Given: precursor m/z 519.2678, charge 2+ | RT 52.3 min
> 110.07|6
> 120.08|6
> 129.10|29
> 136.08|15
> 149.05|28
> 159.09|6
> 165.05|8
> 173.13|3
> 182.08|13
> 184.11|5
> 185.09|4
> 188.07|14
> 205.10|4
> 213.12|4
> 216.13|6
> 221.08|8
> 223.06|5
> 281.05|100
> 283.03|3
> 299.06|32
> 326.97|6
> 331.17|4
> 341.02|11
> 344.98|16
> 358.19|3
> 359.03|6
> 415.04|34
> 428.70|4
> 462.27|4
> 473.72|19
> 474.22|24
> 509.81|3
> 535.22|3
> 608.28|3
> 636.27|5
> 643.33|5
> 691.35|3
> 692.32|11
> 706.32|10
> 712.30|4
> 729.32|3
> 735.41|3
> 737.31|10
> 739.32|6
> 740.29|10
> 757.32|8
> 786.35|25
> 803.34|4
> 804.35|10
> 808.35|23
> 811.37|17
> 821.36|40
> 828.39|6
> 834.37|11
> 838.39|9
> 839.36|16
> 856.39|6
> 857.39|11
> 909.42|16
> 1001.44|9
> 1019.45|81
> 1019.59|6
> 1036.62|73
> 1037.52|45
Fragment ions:
mz,ion
205.10,y1
608.28,y5
739.32,y6
838.39,y7
909.42,y8
821.36,y7-17
1037.52,prec
159.09,W immonium
Likeliest peptide: KAVMKSMGW
How sure: fairly confident
Also possible: nothing close
Molecular formula: C46H76N12O11S2
Calculated monoisotopic mass: 1036.5198 Da
Precursor mass error: +1.2 ppm
Cleavages seen: 5 of 8
Observed mass: 1036.521 Da

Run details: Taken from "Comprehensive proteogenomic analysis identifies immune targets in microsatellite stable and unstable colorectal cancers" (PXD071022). Organism of origin: Homo sapiens. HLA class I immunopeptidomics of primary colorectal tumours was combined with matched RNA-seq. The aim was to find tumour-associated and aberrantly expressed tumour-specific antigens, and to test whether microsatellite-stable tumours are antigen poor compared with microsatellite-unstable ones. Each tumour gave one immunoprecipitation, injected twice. Experimental condition: material: primary tumor tissue (colon); clinical group: colorectal adenocarcinoma; extract: HLA class I peptides (W6/32 immunoprecipitation). Enzyme field: none; sample not digested. Acquisition was done on Orbitrap Ascend.